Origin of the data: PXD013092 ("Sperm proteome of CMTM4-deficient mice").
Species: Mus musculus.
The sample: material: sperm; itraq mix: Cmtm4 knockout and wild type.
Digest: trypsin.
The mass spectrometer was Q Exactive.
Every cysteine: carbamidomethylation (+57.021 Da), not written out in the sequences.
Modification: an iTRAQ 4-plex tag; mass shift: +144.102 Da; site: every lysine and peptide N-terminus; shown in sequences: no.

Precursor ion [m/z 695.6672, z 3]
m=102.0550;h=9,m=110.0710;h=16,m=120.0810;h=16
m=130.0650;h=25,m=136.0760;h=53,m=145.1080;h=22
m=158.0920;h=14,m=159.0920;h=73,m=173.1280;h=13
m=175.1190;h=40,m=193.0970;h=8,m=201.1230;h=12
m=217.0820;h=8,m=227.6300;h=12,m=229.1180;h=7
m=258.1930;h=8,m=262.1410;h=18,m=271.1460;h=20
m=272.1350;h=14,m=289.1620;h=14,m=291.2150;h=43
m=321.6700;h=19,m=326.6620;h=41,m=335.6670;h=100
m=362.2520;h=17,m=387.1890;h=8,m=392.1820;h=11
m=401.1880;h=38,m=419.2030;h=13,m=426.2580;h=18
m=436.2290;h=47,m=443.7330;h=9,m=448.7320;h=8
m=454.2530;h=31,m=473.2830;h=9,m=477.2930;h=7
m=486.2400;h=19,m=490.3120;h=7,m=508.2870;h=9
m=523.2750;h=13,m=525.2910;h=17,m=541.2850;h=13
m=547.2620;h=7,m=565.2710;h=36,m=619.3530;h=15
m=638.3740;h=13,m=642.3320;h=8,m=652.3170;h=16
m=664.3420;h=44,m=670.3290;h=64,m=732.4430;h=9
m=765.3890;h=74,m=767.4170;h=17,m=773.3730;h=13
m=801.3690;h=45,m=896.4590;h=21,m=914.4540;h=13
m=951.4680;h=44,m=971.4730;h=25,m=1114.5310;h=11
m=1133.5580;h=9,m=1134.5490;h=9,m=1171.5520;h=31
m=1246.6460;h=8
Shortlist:
1. TAHSEMIGYWTVEFGGR [99%]
Elemental formula: C91[13C]3H137N24[15N]O27S; Error: -5.3 ppm; Matched intensity: 79%; Source protein: Protein NipSnap homolog 3B (Nipsnap3b, Q9CQE1); Taxon: Mus musculus; Measured neutral mass: 2083.980 Da; Residues whose order the peaks leave open: T1-H3
Peak identities: 175.1190 -> y1, 289.1620 -> y3, 436.2290 -> y4, 565.2710 -> y5, 664.3420 -> y6, 765.3890 -> y7, 951.4680 -> y8, 1114.5310 -> y9, 1171.5520 -> y10, 454.2530 -> b3, 227.6300 -> b3^2+, 541.2850 -> b4, 271.1460 -> b4^2+, 670.3290 -> b5, 335.6670 -> b5^2+, 801.3690 -> b6, 401.1880 -> b6^2+, 914.4540 -> b7, 971.4730 -> b8, 486.2400 -> b8^2+, 158.0920 -> y1-NH3, 272.1350 -> y3-NH3, 419.2030 -> y4-NH3, 547.2620 -> y5-H2O, 523.2750 -> b4-H2O, 262.1410 -> b4-H2O^2+, 652.3170 -> b5-H2O, 326.6620 -> b5-H2O^2+, 392.1820 -> b6-H2O^2+, 426.2580 -> a3, 642.3320 -> a5, 773.3730 -> a6, 173.1280 -> TV-CO internal, 201.1230 -> TV internal, 217.0820 -> SE internal, 229.1180 -> VE internal, 102.0550 -> immonium E, 110.0710 -> immonium H, 120.0810 -> immonium F, 136.0760 -> immonium Y, 159.0920 -> immonium W, 145.1080 -> tag ion